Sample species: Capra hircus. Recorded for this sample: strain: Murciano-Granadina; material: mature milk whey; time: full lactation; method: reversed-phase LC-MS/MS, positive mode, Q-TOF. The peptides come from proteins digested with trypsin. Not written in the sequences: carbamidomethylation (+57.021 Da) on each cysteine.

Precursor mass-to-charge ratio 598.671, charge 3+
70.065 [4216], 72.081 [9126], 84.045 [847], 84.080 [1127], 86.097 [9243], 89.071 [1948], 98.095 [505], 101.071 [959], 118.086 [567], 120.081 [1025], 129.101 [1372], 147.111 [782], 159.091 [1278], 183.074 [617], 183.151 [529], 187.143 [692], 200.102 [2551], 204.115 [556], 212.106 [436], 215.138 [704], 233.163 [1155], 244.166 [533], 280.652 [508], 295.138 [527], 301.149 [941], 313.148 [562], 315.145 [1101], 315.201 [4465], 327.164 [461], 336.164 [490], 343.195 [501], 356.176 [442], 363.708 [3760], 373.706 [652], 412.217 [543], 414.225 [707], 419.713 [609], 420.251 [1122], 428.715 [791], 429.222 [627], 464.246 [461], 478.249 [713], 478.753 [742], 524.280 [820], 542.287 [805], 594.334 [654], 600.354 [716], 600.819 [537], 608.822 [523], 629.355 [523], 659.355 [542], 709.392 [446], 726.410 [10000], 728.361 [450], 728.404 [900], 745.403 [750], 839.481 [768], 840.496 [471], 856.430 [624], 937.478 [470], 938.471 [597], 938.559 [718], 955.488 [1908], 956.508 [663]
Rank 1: AQTLQWQVLPNTVPAK - very strong
Modifications: none
Molecular formula: C82H132N22O23
Backbone bonds with an ion: 11 of 15
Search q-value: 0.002
Residues whose order the peaks leave open: A1-Q2, N11-V13, P14-A15
Peak identities:
70.065 [4216] = Imm-P, 72.081 [9126] = Imm-V, 84.045 [847] = Imm-Q-NH3, 84.080 [1127] = Imm-K-NH3, 86.097 [9243] = Imm-L/I, 89.071 [1948] = n/a, 98.095 [505] = n/a, 101.071 [959] = Imm-Q, 118.086 [567] = n/a, 120.081 [1025] = n/a, 129.101 [1372] = y1-H2O, 147.111 [782] = y1, 159.091 [1278] = Imm-W, 183.074 [617] = b2-NH3, 183.151 [529] = n/a, 187.143 [692] = int(TL-CO), 200.102 [2551] = b2, 204.115 [556] = n/a, 212.106 [436] = n/a, 215.138 [704] = int(TL), 233.163 [1155] = n/a, 244.166 [533] = n/a, 280.652 [508] = n/a, 295.138 [527] = int(PNT-H2O), 301.149 [941] = b3, 313.148 [562] = int(PNT), 315.145 [1101] = int(QW), 315.201 [4465] = y3, 327.164 [461] = n/a, 336.164 [490] = n/a, 343.195 [501] = int(QTL), 356.176 [442] = n/a, 363.708 [3760] = y7++, 373.706 [652] = n/a, 412.217 [543] = int(PNTV), 414.225 [707] = b4, 419.713 [609] = n/a, 420.251 [1122] = y8++, 428.715 [791] = n/a, 429.222 [627] = n/a, 464.246 [461] = n/a, 478.249 [713] = n/a, 478.753 [742] = n/a, 524.280 [820] = b5-H2O, 542.287 [805] = b5, 594.334 [654] = n/a, 600.354 [716] = n/a, 600.819 [537] = n/a, 608.822 [523] = n/a, 629.355 [523] = y6, 659.355 [542] = n/a, 709.392 [446] = y7-NH3, 726.410 [10000] = y7, 728.361 [450] = b6, 728.404 [900] = n/a, 745.403 [750] = n/a, 839.481 [768] = y8, 840.496 [471] = n/a, 856.430 [624] = b7, 937.478 [470] = b8-H2O, 938.471 [597] = b8-NH3, 938.559 [718] = y9, 955.488 [1908] = b8, 956.508 [663] = n/a